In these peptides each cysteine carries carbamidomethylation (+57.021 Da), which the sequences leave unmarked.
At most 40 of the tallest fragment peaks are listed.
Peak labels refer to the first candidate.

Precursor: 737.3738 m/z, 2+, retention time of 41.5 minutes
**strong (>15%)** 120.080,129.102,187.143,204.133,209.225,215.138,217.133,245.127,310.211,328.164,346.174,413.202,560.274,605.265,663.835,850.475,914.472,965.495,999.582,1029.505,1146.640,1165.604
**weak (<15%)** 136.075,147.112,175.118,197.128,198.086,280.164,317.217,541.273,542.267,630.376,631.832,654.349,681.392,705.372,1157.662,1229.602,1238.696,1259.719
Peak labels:
120.080	Imm-F
175.118	y1
197.128	internal PV
217.133	a2
245.127	b2
310.211	internal PVL
328.164	b3-H2O
346.174	b3
413.202	internal PTVD
541.273	y5-CH4SO
560.274	b5
605.265	y5
631.832	y12-CH4SO^2
654.349	y6-CH4SO
663.835	y12^2
705.372	precursor-CH4SO^2
850.475	y8-CH4SO
914.472	y8
965.495	y9-CH4SO
1029.505	y9
1229.602	y11
Interpretation: FPTVDPVLGPEM(+15.99)R (0.99)
PTMs: oxidation on M12 | Elemental formula: C66H104N16O20S | Calculated mass: 1472.7334 Da | Bond coverage: 7 of 12 | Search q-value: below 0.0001

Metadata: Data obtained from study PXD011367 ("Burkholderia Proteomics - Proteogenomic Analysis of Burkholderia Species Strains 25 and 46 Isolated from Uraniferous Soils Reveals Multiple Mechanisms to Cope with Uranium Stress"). Sample: Burkholderia sp. H5.7(2011). Recorded for this sample: strain: SRS-46; genome: SAMN08567954; material: cells; treatment: uranyl nitrate; dose: 1000 µM uranium; time: 1 day; medium: 4 M medium with 0.04% yeast extract. Protein cleavage by trypsin. Data were collected on Q Exactive.